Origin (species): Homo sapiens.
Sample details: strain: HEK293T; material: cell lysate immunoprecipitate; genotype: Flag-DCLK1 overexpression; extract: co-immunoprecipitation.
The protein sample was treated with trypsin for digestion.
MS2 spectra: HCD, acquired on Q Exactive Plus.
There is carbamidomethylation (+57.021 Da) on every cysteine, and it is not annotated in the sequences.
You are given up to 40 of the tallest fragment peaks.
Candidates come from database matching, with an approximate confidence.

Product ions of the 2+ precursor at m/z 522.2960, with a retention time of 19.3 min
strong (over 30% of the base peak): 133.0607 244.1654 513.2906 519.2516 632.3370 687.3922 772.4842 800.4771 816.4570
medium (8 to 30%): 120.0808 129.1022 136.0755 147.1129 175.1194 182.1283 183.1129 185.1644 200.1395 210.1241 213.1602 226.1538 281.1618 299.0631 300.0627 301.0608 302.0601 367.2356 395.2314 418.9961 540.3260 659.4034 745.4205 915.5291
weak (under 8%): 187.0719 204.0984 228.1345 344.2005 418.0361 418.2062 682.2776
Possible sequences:
1. QVALLTNER 99%
PTMs: none
Monoisotopic mass: 1042.5771 Da
Error: +0.3 ppm
Matched intensity: 37%
Backbone bonds with an ion: 7 of 8
Source protein: Origin recognition complex subunit 3 (ORC3, Q9UBD5)
Protein positions: 384-392
Organism: Homo sapiens
Measured neutral mass: 1042.577 Da
Fragment ions: y1 +R = 175.1194 | y3 +NE = 418.2062 | y4 +T = 519.2516 | y5 +L = 632.3370 | y6 +L = 745.4205 | y7 +A = 816.4570 | y8 +V = 915.5291 | b2 +QV = 228.1345 | b2-H2O = 210.1241 | b3-H2O = 281.1618 | b4-NH3 = 395.2314 | a2 = 200.1395 | parent-H2O++ = 513.2906